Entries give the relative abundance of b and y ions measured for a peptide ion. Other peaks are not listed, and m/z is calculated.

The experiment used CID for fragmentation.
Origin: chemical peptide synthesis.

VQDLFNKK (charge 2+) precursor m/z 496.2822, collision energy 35
147.113	2	y1
228.134	23	b2
275.208	3	y2
343.161	20	b3
382.719	3	y6²⁺
389.251	7	y3
423.229	1	b7²⁺
446.748	32	y7²⁺
456.245	4	b4
536.319	16	y4
603.314	2	b5
649.403	22	y5
717.357	2	b6
764.430	100	y6
845.452	5	b7
892.489	4	y7

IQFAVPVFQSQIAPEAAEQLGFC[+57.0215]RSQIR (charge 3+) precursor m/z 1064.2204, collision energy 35
559.324	5	b5
881.439	2	y15²⁺
916.957	2	y16²⁺
973.499	1	y17²⁺
1081.045	2	y19²⁺
1145.074	2	y20²⁺
1218.608	4	y21²⁺
1268.142	1	y22²⁺
1316.669	100	y23²⁺
1366.203	5	y24²⁺
1401.721	4	y25²⁺
1475.256	7	y26²⁺

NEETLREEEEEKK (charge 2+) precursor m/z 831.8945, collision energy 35
244.093	3	b2
275.208	14	y2
373.135	6	b3
404.250	11	y3
436.709	1	b7²⁺
474.183	3	b4
501.230	1	b8²⁺
533.293	13	y4
565.752	3	b9²⁺
630.273	4	b10²⁺
645.830	7	y10²⁺
662.336	11	y5
694.794	4	b11²⁺
710.352	15	y11²⁺
743.368	8	b6
758.842	5	b12²⁺
774.873	5	y12²⁺
791.378	13	y6
872.411	11	b7
920.421	7	y7
1001.453	28	b8
1076.522	7	y8
1130.496	39	b9
1259.539	57	b10
1290.654	5	y10
1388.581	100	b11
1419.696	2	y11
1516.676	39	b12

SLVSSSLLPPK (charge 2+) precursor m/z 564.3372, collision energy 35
201.123	6	b2
244.166	4	y2
300.192	5	b3
341.218	100	y3
387.224	2	b4
454.302	7	y4
464.279	9	y9²⁺
474.256	1	b5
520.821	2	y10²⁺
654.419	3	y6
674.372	4	b7
741.451	4	y7
787.456	71	b8
828.483	19	y8
884.509	2	b9
927.551	20	y9
981.562	3	b10

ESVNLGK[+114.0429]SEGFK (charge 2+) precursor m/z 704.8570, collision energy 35
294.181	3	y2
316.150	1	b3
351.203	14	y3
430.193	3	b4
480.245	12	y4
490.264	5	y8²⁺
529.759	3	b9²⁺
543.277	8	b5
547.285	20	y9²⁺
558.270	2	b10²⁺
567.277	49	y5
596.820	22	y10²⁺
600.299	3	b6
631.804	5	b11²⁺
640.336	17	y11²⁺
809.415	14	y6
842.437	13	b7
866.437	100	y7
929.469	2	b8
979.521	25	y8
1058.511	7	b9
1093.564	21	y9
1115.533	2	b10
1192.632	1	y10
1262.601	7	b11

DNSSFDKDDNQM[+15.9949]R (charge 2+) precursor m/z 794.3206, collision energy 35
564.256	27	y4
592.754	3	y9²⁺
636.270	10	y10²⁺
666.237	10	b6
679.283	33	y5
736.807	100	y12²⁺
909.358	20	b8
922.405	27	y7
1024.385	30	b9
1037.432	17	y8
1184.500	7	y9

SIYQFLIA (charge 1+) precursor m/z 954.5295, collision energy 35
492.245	2	b4
591.350	3	y5
639.314	9	b5
752.398	40	b6
754.413	5	y6
865.482	100	b7

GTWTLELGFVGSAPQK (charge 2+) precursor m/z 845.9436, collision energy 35
275.171	2	y2
372.224	81	y3
443.261	48	y4
446.203	3	b4
530.293	34	y5
559.287	5	b5
587.315	78	y6
673.869	1	y13²⁺
686.383	35	y7
688.330	13	b6
766.909	9	y14²⁺
801.414	34	b7
817.433	3	y15²⁺
833.452	38	y8
858.436	5	b8
890.473	100	y9
1003.557	29	y10
1005.504	24	b9
1104.572	42	b10
1132.600	32	y11
1161.594	24	b11
1245.684	7	y12
1248.626	33	b12
1319.663	40	b13
1346.731	5	y13
1544.774	7	b15

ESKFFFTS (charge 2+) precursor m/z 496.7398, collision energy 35
207.098	100	y2
217.082	5	b2
345.177	5	b3
354.166	84	y3
388.703	3	y6²⁺
432.219	3	y7²⁺
444.219	89	b7²⁺
501.234	5	y4
639.314	19	b5
648.303	27	y5
776.398	11	y6
786.382	27	b6
863.430	5	y7
887.430	22	b7

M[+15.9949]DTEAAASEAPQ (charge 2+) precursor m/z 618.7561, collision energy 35
244.129	42	y2
315.166	23	y3
444.209	10	y4
493.160	4	b4
531.241	100	y5
564.197	10	b5
602.278	31	y6
635.234	23	b6
673.315	10	y7
706.271	94	b7
744.352	7	y8
793.303	9	b8
873.395	2	y9
922.346	32	b9
993.383	57	b10
1089.469	3	y11
1090.436	4	b11

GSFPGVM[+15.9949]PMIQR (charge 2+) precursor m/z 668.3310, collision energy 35
303.178	2	y2
416.262	1	y3
522.770	100	y9²⁺
545.272	5	b6
596.304	16	y10²⁺
639.820	2	y11²⁺
644.355	14	y5
692.307	6	b7
791.390	10	y6
890.459	1	y7
947.480	3	y8
1033.484	3	b10
1044.533	8	y9
1161.543	1	b11